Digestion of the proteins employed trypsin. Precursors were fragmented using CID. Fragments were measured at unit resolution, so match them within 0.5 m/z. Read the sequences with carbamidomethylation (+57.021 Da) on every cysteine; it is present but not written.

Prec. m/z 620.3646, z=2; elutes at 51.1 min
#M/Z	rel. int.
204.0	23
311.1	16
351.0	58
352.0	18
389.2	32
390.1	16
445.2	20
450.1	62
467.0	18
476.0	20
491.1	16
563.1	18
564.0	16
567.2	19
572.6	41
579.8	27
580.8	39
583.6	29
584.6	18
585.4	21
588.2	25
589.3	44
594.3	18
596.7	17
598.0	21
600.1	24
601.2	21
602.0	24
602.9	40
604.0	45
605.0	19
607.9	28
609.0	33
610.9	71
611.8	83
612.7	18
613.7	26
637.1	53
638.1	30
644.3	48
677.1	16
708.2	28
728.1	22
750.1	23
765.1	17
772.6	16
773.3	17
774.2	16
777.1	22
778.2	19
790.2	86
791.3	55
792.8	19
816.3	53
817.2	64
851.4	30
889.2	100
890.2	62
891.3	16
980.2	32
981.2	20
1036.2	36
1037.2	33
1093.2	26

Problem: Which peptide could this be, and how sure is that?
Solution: [Gln->pyro-Glu]-QAQRPLIVFGK 99%

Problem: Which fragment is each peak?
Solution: 204.0 = y(2), 351.0 = y(3), 352.0 = y(3) isotope, 445.2 = b(8)++, 450.1 = y(4), 467.0 = b(4), 563.1 = y(5), 610.9 = parent-H2O++, 677.1 = b(6), 773.3 = y(7), 790.2 = b(7), 791.3 = b(7) isotope, 889.2 = b(8), 890.2 = b(8) isotope

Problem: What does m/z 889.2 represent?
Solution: Peak at m/z 889.2, assigned b(8): the first 8 residues (QAQRPLIV), charge 1+.

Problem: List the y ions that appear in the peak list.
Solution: y2, y3, y4, y5 and y7.